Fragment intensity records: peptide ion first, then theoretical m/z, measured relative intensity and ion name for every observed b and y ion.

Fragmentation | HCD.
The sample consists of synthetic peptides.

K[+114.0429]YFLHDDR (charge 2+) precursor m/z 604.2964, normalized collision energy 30
175.119 31 y1
271.620 4 y4 2+
290.146 62 y2
401.696 5 y6 2+
405.173 21 y3
406.208 15 b2
483.227 9 y7 2+
542.232 58 y4
553.277 21 b3
655.316 51 y5
666.361 12 b4
802.384 100 y6
918.447 25 b6
965.448 41 y7
1033.474 7 b7

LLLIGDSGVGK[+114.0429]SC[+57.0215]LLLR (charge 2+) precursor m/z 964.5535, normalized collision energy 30
175.119 21 y1
227.175 100 b2
288.203 16 y2
340.259 77 b3
401.287 10 y3
453.344 8 b4
514.371 8 y4
625.392 5 b6
652.361 10 y11 2+
674.402 8 y5
709.875 5 y12 2+
738.385 24 y13 2+
761.434 35 y6
794.927 45 y14 2+
851.469 33 y15 2+
908.011 15 y16 2+
1003.572 15 y7
1060.593 77 y8
1159.662 11 y9
1216.683 40 y10
1303.715 37 y11
1418.742 16 y12
1475.763 73 y13
1588.848 19 y14
1701.932 5 y15

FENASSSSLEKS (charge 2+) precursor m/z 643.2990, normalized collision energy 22
234.145 22 y2
277.118 71 b2
363.187 11 y3
391.161 25 b3
462.198 28 b4
476.271 5 y4
505.243 13 y10 2+
549.230 11 b5
563.304 7 y5
569.765 6 y11 2+
590.778 10 b11 2+
636.262 3 b6
650.336 14 y6
723.294 2 b7
737.368 31 y7
810.326 1 b8
824.400 61 y8
895.437 29 y9
923.411 5 b9
1009.480 100 y10
1052.453 20 b10
1138.522 7 y11

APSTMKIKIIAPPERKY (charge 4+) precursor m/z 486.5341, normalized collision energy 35
169.097 18 b2
182.081 16 y1
199.111 2 y4 3+
233.642 4 y3 2+
310.176 2 y2
346.690 8 y5 2+
395.216 100 y6 2+
405.580 2 y10 3+
429.249 4 b8 2+
430.735 13 y7 2+
450.272 8 b13 3+
466.277 6 y3
485.791 6 b9 2+
487.277 6 y8 2+
529.653 2 y13 3+
542.333 23 b10 2+
543.819 6 y9 2+
563.336 5 y14 3+
577.852 3 b11 2+
592.346 16 y15 3+
595.320 11 y4
607.866 4 y10 2+
624.697 3 y16 3+
664.408 2 y11 2+
692.373 89 y5
728.456 2 y12 2+
729.396 3 b7
789.425 75 y6
793.976 3 y13 2+
857.491 2 b8
860.462 25 y7
888.016 2 y15 2+
970.575 3 b9
973.547 9 y8
1083.659 2 b10
1086.631 2 y9

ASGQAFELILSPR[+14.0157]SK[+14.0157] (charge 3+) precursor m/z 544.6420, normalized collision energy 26
159.076 18 b2
301.685 3 y5 2+
344.156 7 b4
358.227 2 y6 2+
414.769 3 y7 2+
415.194 3 b5
471.311 7 y8 2+
515.330 3 y4
535.832 15 y9 2+
602.362 7 y5
609.366 50 y10 2+
644.885 87 y11 2+
708.914 17 y12 2+
715.446 9 y6
737.425 100 y13 2+
780.941 36 y14 2+
828.530 5 y7
941.614 3 y8
1070.657 1 y9

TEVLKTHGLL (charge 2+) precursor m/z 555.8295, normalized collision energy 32
132.102 3 y1
231.098 100 b2
245.186 5 y2
302.207 1 y3
330.166 30 b3
334.708 2 y6 2+
391.250 4 y7 2+
433.740 13 b8 2+
439.266 17 y4
440.784 16 y8 2+
443.250 3 b4
490.282 7 b9 2+
505.306 6 y9 2+
540.314 15 y5
668.409 30 y6
672.393 2 b6
781.493 47 y7
809.452 4 b7
866.473 10 b8
880.561 44 y8
979.557 2 b9
1009.604 3 y9

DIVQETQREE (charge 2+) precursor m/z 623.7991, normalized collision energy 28
148.060 26 y1
229.118 100 b2
277.103 6 y2
328.187 32 b3
331.659 3 y5 2+
433.204 22 y3
456.245 7 b4
460.209 14 y7 2+
485.751 3 b8 2+
509.744 27 y8 2+
561.263 18 y4
585.288 7 b5
662.310 52 y5
686.336 2 b6
791.353 78 y6
919.412 81 y7
970.495 7 b8
1018.480 37 y8
1099.538 4 b9

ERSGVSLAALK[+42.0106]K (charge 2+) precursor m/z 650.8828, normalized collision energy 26
147.113 56 y1
286.151 9 b2
317.218 98 y2
373.183 2 b3
400.717 11 b8 2+
430.302 34 y3
436.235 15 b9 2+
492.777 4 b10 2+
501.340 26 y4
529.273 7 b5
572.377 19 y5
577.830 20 b11 2+
586.362 95 y11 2+
616.305 6 b6
685.461 7 y6
729.389 14 b7
772.493 12 y7
800.426 30 b8
871.463 57 b9
984.547 100 b10
1015.615 12 y10
1154.653 74 b11